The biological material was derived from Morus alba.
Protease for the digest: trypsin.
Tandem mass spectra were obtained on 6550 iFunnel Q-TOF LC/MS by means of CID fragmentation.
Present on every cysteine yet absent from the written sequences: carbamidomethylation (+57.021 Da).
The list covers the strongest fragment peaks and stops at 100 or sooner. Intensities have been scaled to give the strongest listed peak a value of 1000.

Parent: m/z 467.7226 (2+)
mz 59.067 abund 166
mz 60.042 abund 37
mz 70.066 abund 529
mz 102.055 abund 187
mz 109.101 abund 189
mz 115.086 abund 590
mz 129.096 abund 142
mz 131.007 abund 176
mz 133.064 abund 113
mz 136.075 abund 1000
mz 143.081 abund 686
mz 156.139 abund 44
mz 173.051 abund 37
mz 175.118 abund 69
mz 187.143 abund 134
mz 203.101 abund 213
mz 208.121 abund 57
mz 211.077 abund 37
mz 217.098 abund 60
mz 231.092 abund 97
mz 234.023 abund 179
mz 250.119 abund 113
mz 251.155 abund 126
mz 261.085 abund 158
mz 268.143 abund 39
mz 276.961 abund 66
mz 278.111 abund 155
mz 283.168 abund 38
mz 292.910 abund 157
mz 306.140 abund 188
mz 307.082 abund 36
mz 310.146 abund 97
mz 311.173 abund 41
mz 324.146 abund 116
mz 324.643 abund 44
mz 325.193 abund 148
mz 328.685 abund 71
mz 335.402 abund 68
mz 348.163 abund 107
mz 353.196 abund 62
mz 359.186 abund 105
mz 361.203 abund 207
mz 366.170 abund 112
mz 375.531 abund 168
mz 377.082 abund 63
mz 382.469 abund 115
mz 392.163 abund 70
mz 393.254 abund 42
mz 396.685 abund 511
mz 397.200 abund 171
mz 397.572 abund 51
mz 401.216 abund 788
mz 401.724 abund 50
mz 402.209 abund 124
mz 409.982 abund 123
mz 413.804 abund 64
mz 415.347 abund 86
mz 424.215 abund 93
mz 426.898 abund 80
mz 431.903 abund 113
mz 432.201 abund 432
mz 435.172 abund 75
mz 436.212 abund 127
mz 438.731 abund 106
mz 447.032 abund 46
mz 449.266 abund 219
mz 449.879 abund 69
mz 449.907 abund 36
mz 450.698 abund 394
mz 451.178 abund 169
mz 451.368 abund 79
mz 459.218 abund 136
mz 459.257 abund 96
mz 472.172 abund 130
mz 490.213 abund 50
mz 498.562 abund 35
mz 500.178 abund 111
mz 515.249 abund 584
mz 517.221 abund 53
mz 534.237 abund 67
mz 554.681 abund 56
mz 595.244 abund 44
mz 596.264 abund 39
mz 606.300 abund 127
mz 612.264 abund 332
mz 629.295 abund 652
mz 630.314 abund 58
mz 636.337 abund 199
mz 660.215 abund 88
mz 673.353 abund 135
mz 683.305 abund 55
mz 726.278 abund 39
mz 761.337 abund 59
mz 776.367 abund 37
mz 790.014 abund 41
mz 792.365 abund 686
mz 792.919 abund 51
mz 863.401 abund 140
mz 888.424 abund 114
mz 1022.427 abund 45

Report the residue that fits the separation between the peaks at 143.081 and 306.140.
Spacing 163.059 -> tyrosine (Y), residue mass 163.063.

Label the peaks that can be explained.
y1 = 175.118, y3 = 401.216, y4 = 515.249, y5 = 629.295, y6 = 792.365, y6^2 = 396.685, y7 = 863.401, y7^2 = 432.201, b2 = 143.081, b3 = 306.140, b5 = 534.237, y5-17 = 612.264, a2 = 115.086, precursor-17^2 = 459.218, internal YN-28 = 250.119, internal YN = 278.111, immonium P = 70.066, immonium E = 102.055, immonium Y = 136.075

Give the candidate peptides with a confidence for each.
{"AAYNNPER": "near certain"}

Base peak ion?
m/z 136.075 is immonium Y: the immonium ion of tyrosine.